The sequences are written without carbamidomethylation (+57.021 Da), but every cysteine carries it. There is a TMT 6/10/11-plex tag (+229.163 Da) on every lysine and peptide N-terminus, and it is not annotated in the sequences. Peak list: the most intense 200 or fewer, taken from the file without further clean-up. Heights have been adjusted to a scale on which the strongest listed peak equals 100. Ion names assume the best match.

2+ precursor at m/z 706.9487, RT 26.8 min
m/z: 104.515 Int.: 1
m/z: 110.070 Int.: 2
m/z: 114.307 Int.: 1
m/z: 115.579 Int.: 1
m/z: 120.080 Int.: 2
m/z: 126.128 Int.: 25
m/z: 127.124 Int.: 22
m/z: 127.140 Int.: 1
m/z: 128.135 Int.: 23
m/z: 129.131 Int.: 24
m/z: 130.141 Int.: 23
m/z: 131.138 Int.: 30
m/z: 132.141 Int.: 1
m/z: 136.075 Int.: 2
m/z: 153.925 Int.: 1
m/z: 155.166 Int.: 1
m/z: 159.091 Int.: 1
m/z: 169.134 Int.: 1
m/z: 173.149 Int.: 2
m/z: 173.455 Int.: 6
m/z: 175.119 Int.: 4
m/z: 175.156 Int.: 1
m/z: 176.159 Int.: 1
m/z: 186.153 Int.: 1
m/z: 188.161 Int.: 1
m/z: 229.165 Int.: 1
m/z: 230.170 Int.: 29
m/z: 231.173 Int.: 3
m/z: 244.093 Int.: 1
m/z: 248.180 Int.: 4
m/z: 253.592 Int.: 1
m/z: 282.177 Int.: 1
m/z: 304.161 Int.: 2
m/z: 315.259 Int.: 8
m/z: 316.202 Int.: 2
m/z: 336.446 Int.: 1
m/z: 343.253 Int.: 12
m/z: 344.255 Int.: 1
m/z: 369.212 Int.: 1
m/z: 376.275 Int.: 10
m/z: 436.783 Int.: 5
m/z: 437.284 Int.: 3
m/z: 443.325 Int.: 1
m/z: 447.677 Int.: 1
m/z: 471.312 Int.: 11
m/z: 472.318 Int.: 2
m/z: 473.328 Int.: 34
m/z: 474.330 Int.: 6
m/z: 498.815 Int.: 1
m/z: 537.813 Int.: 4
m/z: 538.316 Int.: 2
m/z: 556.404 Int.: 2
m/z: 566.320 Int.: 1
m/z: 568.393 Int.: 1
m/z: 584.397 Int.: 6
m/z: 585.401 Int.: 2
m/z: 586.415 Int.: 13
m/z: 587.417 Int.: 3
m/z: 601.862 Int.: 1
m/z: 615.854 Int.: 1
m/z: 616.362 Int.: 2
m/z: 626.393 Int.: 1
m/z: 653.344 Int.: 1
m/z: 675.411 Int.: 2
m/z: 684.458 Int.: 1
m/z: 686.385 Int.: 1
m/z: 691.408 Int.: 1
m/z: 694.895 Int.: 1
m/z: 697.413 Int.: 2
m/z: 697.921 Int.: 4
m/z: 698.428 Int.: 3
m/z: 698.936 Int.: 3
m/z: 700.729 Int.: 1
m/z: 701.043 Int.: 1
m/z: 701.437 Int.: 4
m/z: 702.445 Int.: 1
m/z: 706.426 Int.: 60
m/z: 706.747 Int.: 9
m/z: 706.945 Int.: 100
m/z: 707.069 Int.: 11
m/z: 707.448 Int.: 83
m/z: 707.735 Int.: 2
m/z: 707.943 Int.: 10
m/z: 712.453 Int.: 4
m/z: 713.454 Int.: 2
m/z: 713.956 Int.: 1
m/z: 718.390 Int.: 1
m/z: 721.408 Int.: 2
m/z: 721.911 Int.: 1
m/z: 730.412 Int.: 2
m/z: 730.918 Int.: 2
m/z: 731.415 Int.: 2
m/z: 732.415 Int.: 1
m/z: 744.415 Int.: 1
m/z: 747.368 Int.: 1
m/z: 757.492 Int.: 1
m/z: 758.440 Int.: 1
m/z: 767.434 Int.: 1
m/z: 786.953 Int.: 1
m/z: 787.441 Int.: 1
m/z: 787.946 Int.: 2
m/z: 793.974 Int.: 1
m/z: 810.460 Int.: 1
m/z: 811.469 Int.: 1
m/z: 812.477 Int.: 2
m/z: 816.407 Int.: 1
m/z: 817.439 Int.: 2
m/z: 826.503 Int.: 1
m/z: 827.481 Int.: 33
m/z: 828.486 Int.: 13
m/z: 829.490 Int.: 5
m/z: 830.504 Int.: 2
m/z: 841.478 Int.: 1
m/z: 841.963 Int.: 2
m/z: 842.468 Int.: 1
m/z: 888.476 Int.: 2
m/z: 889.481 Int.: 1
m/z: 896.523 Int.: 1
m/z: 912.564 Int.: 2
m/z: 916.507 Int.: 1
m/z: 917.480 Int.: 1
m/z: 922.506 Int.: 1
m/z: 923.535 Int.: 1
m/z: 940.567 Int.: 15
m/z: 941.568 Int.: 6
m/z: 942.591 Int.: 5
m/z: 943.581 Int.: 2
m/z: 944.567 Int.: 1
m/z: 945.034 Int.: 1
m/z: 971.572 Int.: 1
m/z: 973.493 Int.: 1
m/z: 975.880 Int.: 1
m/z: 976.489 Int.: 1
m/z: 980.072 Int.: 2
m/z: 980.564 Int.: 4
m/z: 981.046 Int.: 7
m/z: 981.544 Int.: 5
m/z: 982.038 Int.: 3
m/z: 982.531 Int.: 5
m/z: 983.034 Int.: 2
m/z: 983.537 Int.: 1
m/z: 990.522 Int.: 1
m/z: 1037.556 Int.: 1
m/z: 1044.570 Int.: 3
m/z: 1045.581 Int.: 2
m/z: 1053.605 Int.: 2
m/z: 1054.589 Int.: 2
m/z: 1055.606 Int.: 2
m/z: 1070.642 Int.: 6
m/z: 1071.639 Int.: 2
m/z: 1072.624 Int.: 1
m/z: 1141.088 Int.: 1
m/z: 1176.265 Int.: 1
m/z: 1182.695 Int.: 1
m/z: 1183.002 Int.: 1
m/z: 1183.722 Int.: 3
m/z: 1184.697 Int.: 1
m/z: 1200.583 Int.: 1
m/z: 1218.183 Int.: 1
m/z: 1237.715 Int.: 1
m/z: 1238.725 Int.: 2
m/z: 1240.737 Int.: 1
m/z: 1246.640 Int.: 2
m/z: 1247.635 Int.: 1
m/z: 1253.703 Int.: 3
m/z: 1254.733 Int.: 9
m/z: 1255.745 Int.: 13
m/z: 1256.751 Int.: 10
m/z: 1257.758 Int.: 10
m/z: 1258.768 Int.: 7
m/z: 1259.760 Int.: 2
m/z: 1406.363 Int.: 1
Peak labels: 376.275 [y1 +K] | 473.328 [y2 +P] | 586.415 [y3 +I] | 701.437 [y4 +D] | 942.591 [y6 +LQ] | 1070.642 [y7 +Q] | 343.253 [b1 +I] | 471.312 [b2 +Q] | 584.397 [b3 +L] | 712.453 [b4 +Q] | 827.481 [b5 +D] | 940.567 [b6 +I] | 812.477 [y5-NH3] | 1053.605 [y7-NH3] | 810.460 [b5-NH3] | 923.535 [b6-NH3] | 315.259 [a1] | 443.325 [a2] | 556.404 [a3] | 684.458 [a4] | 706.945 [parent 2+] | 244.093 [internal QD] | 230.170 [tag ion] | 126.128 [reporter ion] | 127.124 [reporter ion] | 128.135 [reporter ion] | 129.131 [reporter ion] | 130.141 [reporter ion] | 131.138 [reporter ion] | 132.141 [reporter ion M+1] | 231.173 [tag ion M+1] | 344.255 [b1 M+1] | 472.318 [b2 M+1] | 474.330 [y2 M+1] | 585.401 [b3 M+1] | 587.417 [y3 M+1] | 702.445 [y4 M+1] | 707.448 [parent 2+ M+1] | 707.943 [parent 2+ M+2] | 713.454 [b4 M+1] | 811.469 [b5-NH3 M+1] | 828.486 [b5 M+1] | 829.490 [b5 M+2] | 941.568 [b6 M+1] | 1071.639 [y7 M+1]
Proposed sequence: IQLQDIPK
Probability: 0.99
Modifications: only the fixed ones
Elemental formula: C59[13C]8H115N13[15N]2O17
Precursor mass error: +1.7 ppm
Share of listed intensity explained: 64%

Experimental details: Taxonomy: Arabidopsis thaliana. Sample details: material: seedling. Protease used: trypsin. The instrument in this experiment was Q Exactive; ions were fragmented by HCD.